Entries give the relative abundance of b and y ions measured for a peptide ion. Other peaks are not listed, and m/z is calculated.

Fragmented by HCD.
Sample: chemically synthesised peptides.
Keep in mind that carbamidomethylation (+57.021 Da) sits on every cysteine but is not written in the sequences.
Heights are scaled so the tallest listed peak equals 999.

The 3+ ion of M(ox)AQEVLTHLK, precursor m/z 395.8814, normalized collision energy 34
- 147.113 370 = y1
- 199.132 120 = y3²⁺
- 219.080 230 = b2
- 249.655 110 = y4²⁺
- 260.197 529 = y2
- 306.197 160 = y5²⁺
- 347.138 480 = b3
- 397.256 549 = y3
- 476.181 400 = b4
- 498.303 999 = y4
- 611.388 619 = y5
- 710.456 150 = y6
- 839.499 30 = y7

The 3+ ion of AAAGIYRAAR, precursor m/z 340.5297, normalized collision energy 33
- 136.074 180 = immonium Y
- 143.081 450 = b2
- 175.119 370 = y1
- 237.151 20 = y4²⁺
- 246.156 50 = y2
- 317.193 180 = y3
- 318.682 100 = y5²⁺
- 375.224 60 = y6²⁺
- 403.735 470 = y7²⁺
- 439.254 999 = y8²⁺
- 474.772 400 = y9²⁺
- 636.358 20 = y5
- 703.389 30 = b7
- 774.426 10 = b8

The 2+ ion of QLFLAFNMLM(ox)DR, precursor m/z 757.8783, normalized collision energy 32
- 175.119 300 = y1
- 242.150 689 = b2
- 290.146 90 = y2
- 389.218 749 = b3
- 437.181 130 = y3
- 471.712 10 = y7²⁺
- 502.302 60 = b4
- 550.265 190 = y4
- 573.340 40 = b5
- 681.306 180 = y5
- 795.349 480 = y6
- 942.417 919 = y7
- 1013.454 999 = y8
- 1126.538 500 = y9
- 1273.607 549 = y10
- 1386.691 40 = y11

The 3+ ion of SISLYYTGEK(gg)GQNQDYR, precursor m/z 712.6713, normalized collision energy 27
- 175.119 150 = y1
- 201.123 689 = b2
- 288.155 300 = b3
- 338.182 320 = y2
- 453.209 130 = y3
- 561.768 180 = y8²⁺
- 581.268 160 = y4
- 654.800 310 = y10²⁺
- 695.311 370 = y5
- 705.324 599 = y11²⁺
- 786.856 809 = y12²⁺
- 823.369 120 = y6
- 868.387 829 = y13²⁺
- 880.391 799 = y7
- 924.929 170 = y14²⁺
- 968.445 999 = y15²⁺
- 1122.529 210 = y8
- 1251.571 110 = y9
- 1308.593 350 = y10
- 1409.640 260 = y11

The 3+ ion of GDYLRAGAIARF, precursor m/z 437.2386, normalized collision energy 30
- 166.086 60 = y1
- 336.119 10 = b3
- 393.224 60 = y3
- 431.256 30 = y8²⁺
- 487.798 999 = y9²⁺
- 506.309 30 = y4
- 634.367 30 = y6
- 705.404 50 = y7
- 804.400 10 = b8